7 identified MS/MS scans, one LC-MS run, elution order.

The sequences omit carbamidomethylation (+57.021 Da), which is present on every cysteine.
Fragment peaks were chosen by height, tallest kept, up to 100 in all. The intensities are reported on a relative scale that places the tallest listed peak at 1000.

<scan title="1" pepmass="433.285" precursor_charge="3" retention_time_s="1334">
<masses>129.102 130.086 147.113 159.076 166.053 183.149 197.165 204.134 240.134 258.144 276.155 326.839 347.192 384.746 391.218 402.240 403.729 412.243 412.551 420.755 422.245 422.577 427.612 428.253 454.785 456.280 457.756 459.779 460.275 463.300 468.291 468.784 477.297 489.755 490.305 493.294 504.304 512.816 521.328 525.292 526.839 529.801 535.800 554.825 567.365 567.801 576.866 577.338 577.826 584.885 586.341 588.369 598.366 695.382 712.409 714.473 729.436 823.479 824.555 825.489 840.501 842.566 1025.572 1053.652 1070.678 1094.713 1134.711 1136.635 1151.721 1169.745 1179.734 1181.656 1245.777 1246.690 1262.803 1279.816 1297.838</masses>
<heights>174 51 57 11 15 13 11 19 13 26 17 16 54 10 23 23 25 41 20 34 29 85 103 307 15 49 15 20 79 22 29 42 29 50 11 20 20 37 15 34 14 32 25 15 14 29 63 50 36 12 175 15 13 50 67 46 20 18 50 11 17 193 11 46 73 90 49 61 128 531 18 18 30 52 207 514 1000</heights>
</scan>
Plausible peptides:
* KVLDRRVVKGK	0.99
Measured neutral mass: 1296.833 Da
Peak assignments: y1-H2O 129.102, y1-NH3 130.086, y1 147.113, y2 204.134, b6++ 384.746, precursor-NH3+++ 427.612, b4 456.280, y9-H2O++ 526.839, b10-H2O++ 567.365, y10-NH3++ 576.866, y7 842.566, y9-NH3 1053.652, y9 1070.678, b9 1094.713, b10-NH3 1134.711, y10 1169.745, precursor 1297.838
Likely co-fragmented peptide: KIREANKLAEK/3 at m/z 433.93, with y2 276.155, y3 347.192, y4 460.275, y5 588.369, b5 598.366, b6 712.409, b7 840.501

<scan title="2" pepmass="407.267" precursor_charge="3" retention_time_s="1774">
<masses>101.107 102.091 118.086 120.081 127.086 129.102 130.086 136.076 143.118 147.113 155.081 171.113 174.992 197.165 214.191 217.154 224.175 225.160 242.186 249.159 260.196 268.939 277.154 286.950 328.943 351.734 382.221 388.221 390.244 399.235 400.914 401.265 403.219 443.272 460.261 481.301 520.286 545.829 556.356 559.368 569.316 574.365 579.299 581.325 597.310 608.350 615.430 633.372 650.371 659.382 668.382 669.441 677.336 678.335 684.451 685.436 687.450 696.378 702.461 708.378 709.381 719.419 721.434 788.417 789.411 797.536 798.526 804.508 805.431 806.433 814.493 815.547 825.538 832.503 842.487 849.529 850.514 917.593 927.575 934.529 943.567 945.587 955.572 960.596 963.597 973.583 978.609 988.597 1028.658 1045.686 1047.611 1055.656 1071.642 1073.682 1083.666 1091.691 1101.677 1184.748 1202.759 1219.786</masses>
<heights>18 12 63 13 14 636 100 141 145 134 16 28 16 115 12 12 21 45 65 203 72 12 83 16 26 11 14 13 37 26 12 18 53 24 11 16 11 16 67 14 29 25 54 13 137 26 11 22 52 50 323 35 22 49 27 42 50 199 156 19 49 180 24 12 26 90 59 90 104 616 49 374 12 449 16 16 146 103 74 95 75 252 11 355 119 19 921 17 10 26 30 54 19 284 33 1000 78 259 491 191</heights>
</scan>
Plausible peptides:
* KLYLSRAKLK	0.99
Measured neutral mass: 1218.779 Da
Peak assignments: a1 101.107, y1-H2O 129.102, y1-NH3 130.086, Imm-Y 136.076, y1 147.113, a2 214.191, b2-H2O 224.175, b2-NH3 225.160, b2 242.186, int(LY-CO) 249.159, y2 260.196, int(LY) 277.154, y6++ 351.734, b3-NH3 388.221, precursor-H2O+++ 401.265, int(SRAK) 443.272, int(YLSR) 520.286, y5 615.430, y6-H2O 684.451, y6-NH3 685.436, y6 702.461, y7-H2O 797.536, y7-NH3 798.526, a7 804.508, b7-H2O 814.493, y7 815.547, b7 832.503, b8-NH3 943.567, b8 960.596, y8 978.609, a9 1045.686, b9 1073.682, y9 1091.691, precursor 1219.786

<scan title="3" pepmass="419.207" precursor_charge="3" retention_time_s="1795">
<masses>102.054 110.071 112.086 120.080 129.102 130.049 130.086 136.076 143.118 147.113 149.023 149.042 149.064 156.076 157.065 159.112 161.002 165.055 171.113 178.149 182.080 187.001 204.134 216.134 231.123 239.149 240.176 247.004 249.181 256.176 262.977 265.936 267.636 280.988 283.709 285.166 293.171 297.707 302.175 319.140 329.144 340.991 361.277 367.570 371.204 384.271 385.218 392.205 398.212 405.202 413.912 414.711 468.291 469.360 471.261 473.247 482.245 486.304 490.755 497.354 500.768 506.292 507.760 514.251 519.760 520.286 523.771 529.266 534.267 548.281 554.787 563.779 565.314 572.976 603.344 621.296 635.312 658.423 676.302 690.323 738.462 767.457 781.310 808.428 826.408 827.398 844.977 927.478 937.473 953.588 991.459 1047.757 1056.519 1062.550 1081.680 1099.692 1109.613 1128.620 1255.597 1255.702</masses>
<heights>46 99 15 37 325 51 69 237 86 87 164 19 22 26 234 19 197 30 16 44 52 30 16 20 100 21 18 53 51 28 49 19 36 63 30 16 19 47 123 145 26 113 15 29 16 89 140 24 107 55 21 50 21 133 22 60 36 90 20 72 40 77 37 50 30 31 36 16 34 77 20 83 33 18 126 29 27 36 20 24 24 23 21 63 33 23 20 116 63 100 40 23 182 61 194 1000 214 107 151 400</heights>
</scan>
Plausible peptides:
* (+42.01)-SVRYSSSKHY	0.99
Measured neutral mass: 1254.599 Da
Peak assignments: a1 102.054, Imm-H 110.071, Imm-R-NH3 112.086, b1 130.049, Imm-Y 136.076, y1 182.080, y4++ 267.636, y2 319.140, b3 385.218, y8++ 514.251, a4 520.286, y4 534.267, b4 548.281, y9++ 563.779, y5 621.296, b5 635.312, y6-H2O 690.323, b8 937.473, b9-H2O 1056.519, precursor 1255.597

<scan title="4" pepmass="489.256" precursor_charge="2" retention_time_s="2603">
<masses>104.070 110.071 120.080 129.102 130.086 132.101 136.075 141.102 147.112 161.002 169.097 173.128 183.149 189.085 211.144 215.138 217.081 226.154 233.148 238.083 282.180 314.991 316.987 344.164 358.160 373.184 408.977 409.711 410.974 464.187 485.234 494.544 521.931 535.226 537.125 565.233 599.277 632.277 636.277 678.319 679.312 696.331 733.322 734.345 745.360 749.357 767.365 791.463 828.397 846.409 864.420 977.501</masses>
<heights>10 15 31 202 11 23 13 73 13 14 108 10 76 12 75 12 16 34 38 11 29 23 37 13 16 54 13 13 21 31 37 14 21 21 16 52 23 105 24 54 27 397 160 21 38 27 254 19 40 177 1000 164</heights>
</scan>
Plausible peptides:
* LPAPNHDTL	0.99
Measured neutral mass: 976.497 Da
Peak assignments: Imm-H 110.071, y1 132.101, int(PA-CO) 141.102, int(PA) 169.097, a2 183.149, int(DT-CO) 189.085, b2 211.144, y2-H2O 215.138, int(DT) 217.081, y2 233.148, b3 282.180, b7++ 373.184, int(PNHD) 464.187, y4 485.234, int(PNHDT) 565.233, y5 599.277, int(PAPNHD) 632.277, y6-H2O 678.319, y6 696.331, b7 745.360, y7-H2O 749.357, y7 767.365, b8-H2O 828.397, b8 846.409, y8 864.420, precursor 977.501

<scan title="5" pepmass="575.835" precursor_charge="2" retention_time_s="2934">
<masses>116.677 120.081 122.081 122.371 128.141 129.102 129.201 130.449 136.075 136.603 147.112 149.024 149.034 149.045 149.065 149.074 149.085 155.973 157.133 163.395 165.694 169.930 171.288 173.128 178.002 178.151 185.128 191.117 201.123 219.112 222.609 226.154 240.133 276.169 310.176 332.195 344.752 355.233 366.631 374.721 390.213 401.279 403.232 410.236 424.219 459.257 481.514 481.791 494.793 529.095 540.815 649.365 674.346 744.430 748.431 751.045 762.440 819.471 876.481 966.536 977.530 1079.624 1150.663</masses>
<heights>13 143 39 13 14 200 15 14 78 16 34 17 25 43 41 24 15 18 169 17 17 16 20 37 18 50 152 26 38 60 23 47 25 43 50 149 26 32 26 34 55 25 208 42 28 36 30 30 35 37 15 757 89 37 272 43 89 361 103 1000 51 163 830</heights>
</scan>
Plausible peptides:
* ALFAVPKNYK	0.99
Measured neutral mass: 1149.655 Da
Peak assignments: Imm-F 120.081, y1-H2O 129.102, Imm-Y 136.075, y1 147.112, a2 157.133, b2 185.128, int(FA-CO) 191.117, int(FA) 219.112, int(PK) 226.154, y2 310.176, b3 332.195, y6++ 374.721, b4 403.232, y7++ 410.236, y3 424.219, y5 649.365, y6 748.431, y7 819.471, y8 966.536, y9 1079.624, precursor 1150.663

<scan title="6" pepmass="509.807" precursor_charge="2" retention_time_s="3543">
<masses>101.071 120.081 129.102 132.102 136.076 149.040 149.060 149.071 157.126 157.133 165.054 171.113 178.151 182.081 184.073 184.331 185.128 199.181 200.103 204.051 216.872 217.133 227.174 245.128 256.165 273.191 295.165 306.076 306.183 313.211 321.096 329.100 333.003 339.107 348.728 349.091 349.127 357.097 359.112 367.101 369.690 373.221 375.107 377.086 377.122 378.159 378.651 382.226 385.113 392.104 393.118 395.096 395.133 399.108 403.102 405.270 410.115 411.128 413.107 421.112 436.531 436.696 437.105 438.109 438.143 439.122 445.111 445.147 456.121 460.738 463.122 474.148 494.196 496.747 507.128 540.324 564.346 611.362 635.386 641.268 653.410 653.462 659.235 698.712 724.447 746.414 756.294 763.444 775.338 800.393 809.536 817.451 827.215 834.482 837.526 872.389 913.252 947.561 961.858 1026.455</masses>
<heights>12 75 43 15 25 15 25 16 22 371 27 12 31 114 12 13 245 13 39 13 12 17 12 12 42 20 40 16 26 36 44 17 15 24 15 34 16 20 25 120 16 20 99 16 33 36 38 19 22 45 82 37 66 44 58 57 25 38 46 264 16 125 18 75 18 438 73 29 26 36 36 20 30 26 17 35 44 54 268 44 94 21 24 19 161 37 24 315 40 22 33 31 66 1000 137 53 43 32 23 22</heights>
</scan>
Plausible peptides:
* ALAQARLLY	0.99
Measured neutral mass: 1017.599 Da
Peak assignments: Imm-Q 101.071, Imm-Y 136.076, a2 157.133, y1 182.081, b2 185.128, int(LL-CO) 199.181, int(AQ) 200.103, int(LL) 227.174, b3 256.165, y2 295.165, b6++ 306.183, y6++ 382.226, y4 564.346, b6 611.362, y5 635.386, b7 724.447, y6-NH3 746.414, y6 763.444, a8 809.536, y7-NH3 817.451, y7 834.482, b8 837.526, y8 947.561

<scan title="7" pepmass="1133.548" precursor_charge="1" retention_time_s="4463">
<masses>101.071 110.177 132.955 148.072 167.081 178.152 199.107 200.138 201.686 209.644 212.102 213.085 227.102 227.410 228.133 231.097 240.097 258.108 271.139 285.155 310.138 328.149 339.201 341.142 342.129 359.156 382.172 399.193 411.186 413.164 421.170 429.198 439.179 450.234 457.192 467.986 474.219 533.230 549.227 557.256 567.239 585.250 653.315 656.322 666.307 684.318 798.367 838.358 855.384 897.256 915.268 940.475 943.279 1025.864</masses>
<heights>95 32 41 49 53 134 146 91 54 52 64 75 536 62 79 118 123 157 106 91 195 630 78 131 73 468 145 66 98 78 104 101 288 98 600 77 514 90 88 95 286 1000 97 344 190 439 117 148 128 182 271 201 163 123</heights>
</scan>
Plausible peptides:
* PETEQVNGLF	0.99
Measured neutral mass: 1132.541 Da
Peak assignments: Imm-Q 101.071, a2 199.107, int(QV-CO) 200.138, int(ET-H2O) 213.085, b2 227.102, int(QV) 228.133, int(ET) 231.097, int(EQ-H2O) 240.097, int(EQ) 258.108, int(VNG) 271.139, int(NGL) 285.155, b3 328.149, int(TEQ-H2O) 341.142, int(TEQ) 359.156, a4 429.198, y4 450.234, b4 457.192, a5 557.256, b5-H2O 567.239, b5 585.250, a6 656.322, b6-H2O 666.307, b6 684.318, b7 798.367, b8-NH3 838.358, b8 855.384

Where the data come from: The sample is from Homo sapiens. The experiment did not involve protease digestion of the sample. Instrument of acquisition: Orbitrap Fusion Lumos.